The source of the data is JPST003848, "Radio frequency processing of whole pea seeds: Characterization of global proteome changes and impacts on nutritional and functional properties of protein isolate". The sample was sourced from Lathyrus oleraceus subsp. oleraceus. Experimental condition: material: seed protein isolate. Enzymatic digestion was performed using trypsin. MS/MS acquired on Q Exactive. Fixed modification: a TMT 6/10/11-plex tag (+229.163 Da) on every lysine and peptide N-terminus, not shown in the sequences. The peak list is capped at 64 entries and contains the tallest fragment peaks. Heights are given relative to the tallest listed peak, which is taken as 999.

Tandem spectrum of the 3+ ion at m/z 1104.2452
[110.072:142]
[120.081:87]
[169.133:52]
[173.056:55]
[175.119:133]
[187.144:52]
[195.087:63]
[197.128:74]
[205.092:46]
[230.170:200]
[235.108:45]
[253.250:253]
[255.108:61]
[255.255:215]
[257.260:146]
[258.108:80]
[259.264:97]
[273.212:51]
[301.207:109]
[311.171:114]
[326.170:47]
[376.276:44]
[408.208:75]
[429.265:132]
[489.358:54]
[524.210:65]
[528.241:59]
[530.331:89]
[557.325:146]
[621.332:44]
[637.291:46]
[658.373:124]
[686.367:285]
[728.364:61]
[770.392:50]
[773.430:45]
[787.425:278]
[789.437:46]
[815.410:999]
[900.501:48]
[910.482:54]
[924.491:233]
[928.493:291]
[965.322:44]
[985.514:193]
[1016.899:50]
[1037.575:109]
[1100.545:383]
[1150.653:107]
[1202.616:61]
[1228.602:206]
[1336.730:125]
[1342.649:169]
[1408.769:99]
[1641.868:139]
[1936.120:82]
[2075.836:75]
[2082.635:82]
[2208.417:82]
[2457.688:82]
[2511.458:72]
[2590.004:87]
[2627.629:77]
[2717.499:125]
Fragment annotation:
175.119	y(1)+
530.331	y(4)+
787.425	y(7)+
924.491	y(8)+
1037.575	y(9)+
1150.653	y(10)+
1336.730	y(12)+
1641.868	y(15)+
301.207	b(1)+
429.265	b(2)+
557.325	b(3)+
686.367	b(4)+
815.410	b(5)+
928.493	b(6)+
985.514	b(7)+
1100.545	b(8)+
1228.602	b(10)+
1342.649	b(11)+
910.482	b(6)-H2O+
273.212	a(1)+
658.373	a(4)+
900.501	a(6)+
173.056	int. GD
195.087	int. HG
235.108	int. SF
258.108	int. QE
110.072	imm(H)
120.081	imm(F)
230.170	whole tag
Matches:
  AQQEEIGDGANLTISFAGELLHGAEELIR, 99%
Mods: only the fixed ones | Theoretical neutral mass: 3309.7044 Da | Precursor mass error: +2.8 ppm | Intensity explained: 65% | Bond coverage: 18 of 28 | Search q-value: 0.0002 | Observed mass: 3309.714 Da | Order not fixed by the main ion series: G9-A10, L12-I14, S15-A17, G18-E19, G23-E25, E26-I28